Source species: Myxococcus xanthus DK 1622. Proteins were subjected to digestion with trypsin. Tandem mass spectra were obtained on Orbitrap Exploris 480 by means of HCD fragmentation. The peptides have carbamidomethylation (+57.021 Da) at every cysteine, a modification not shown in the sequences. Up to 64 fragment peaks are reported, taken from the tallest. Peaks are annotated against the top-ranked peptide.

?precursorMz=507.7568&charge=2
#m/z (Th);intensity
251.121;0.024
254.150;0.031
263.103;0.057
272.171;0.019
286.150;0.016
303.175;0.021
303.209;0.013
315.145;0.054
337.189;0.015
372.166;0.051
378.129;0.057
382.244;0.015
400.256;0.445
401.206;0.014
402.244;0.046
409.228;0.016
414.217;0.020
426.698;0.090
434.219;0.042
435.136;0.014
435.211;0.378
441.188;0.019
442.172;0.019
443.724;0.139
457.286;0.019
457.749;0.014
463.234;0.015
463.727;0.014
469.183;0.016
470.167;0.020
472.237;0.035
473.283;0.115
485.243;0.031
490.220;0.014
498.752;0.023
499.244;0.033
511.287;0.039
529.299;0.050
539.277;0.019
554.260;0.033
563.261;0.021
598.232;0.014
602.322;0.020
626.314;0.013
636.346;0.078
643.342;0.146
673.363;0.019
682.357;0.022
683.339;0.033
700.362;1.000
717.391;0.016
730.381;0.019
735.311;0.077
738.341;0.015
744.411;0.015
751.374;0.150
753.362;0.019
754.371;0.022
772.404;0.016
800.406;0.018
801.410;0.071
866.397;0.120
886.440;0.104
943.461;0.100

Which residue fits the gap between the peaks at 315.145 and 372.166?
Subtraction gives 57.021, which matches the residue mass of glycine (G) (57.021).

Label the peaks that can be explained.
- 254.150: int PGV
- 315.145: b3
- 372.166: b4
- 382.244: y4-18
- 400.256: y4
- 435.211: y8-17^2
- 443.724: y8^2
- 463.234: y9-18^2
- 463.727: y9-17^2
- 469.183: b5-17
- 472.237: y9^2
- 498.752: precursor-18^2
- 499.244: precursor-17^2
- 511.287: y5-18
- 529.299: y5
- 598.232: b6-17
- 626.314: y6-17
- 643.342: y6
- 682.357: y7-18
- 683.339: y7-17
- 700.362: y7
- 886.440: y8
- 943.461: y9

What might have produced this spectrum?
AGWGNEPGVK
P(correct): 0.90

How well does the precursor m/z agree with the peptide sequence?
We calculate m/z 507.7538, so the error is +5.9 ppm.

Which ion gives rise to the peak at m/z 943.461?
m/z 943.461 represents y9, namely the last 9 residues (GWGNEPGVK), charge 1+.

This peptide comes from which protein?
Uncharacterized protein (MXAN_6084, Q1CZF4), residues 104 to 113.